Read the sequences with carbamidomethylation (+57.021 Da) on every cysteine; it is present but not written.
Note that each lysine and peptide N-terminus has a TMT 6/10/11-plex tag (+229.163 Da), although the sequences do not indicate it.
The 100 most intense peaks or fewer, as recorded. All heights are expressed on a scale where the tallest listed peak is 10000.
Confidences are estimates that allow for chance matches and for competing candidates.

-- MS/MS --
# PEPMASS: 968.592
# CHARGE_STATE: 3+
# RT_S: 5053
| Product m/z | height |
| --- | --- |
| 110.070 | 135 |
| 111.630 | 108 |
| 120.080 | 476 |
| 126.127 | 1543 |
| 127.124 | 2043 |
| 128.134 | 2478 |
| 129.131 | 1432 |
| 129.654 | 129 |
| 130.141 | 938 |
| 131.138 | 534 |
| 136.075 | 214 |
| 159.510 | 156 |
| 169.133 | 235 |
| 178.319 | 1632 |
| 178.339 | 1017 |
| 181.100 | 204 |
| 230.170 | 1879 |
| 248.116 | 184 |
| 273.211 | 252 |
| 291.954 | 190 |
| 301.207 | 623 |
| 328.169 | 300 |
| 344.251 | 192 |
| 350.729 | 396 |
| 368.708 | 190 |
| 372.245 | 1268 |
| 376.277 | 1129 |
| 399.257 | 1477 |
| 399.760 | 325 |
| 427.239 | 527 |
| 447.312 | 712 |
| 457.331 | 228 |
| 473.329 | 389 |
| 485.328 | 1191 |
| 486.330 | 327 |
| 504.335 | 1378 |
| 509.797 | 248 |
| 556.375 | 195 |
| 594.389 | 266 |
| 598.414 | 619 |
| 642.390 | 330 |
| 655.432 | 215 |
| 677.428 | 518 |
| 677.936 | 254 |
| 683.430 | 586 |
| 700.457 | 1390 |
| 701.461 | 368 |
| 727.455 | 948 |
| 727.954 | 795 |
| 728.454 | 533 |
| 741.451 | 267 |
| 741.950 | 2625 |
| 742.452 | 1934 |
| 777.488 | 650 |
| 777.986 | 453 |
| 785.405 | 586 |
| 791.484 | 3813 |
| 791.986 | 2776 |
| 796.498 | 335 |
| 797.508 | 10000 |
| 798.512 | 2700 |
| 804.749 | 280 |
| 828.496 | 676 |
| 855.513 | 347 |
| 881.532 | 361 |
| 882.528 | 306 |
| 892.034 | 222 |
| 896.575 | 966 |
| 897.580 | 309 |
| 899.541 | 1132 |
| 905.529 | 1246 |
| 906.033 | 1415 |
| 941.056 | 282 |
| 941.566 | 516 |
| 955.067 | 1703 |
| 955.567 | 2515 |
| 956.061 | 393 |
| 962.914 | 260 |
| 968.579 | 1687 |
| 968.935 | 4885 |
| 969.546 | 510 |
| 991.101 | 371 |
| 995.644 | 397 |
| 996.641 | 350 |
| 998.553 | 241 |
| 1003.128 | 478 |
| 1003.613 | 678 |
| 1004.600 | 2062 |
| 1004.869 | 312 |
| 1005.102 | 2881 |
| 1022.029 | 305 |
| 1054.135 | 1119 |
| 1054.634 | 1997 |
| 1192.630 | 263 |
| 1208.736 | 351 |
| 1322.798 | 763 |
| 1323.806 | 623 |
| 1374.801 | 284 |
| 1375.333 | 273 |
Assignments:
797.508 y6
791.484 b11++
1005.102 b15++ isotope
791.986 b11++ isotope
798.512 y6 isotope
741.950 b10++
955.567 b14++ isotope
128.134 tag reporter
1004.600 b15++
127.124 tag reporter
1054.634 b16++ isotope
742.452 b10++ isotope
230.170 whole tag
955.067 b14++
126.127 tag reporter
399.257 y6++
129.131 tag reporter
906.033 b13++ isotope
700.457 y5
504.335 y3
372.245 b2
905.529 b13++
485.328 b3
899.541 b7
376.277 y1
1054.135 b16++
896.575 y7
727.455 b5
130.141 tag reporter
1322.798 y11
447.312 y2
828.496 b6
1323.806 y11 isotope
301.207 b1
598.414 b4
683.430 y5-NH3
131.138 tag reporter
728.454 b5 isotope
427.239 internal VPMV
677.428 b9++
1003.128 y15++
995.644 y8
350.729 y5++
956.061 b14++ 2nd isotope
701.461 y5 isotope
881.532 b7-H2O
1208.736 y10-NH3
996.641 y8 isotope
486.330 b3 isotope
399.760 y6++ isotope
897.580 y7 isotope
882.528 b7-H2O isotope
328.169 internal VPM
962.914 precursor-NH3+++
677.936 b9++ isotope
273.211 a1
457.331 a3
344.251 a2
Peptide candidates: {"AAILETAPKEVPMVVVPPVGAK": 0.99}
Modified residues: only the fixed ones
Calculated mass: 2902.7538 Da
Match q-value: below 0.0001
Source protein: Ribosome-binding protein 1 (RRBP1, Q9P2E9)
Observed mass: 2902.754 Da

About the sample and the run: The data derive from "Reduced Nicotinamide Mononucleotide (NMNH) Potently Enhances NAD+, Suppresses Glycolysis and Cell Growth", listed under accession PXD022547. Species of origin: Homo sapiens. Experimental condition: material: cultured cells. Digestion of the proteins employed trypsin. MS/MS on Orbitrap Fusion Lumos, fragmentation by HCD.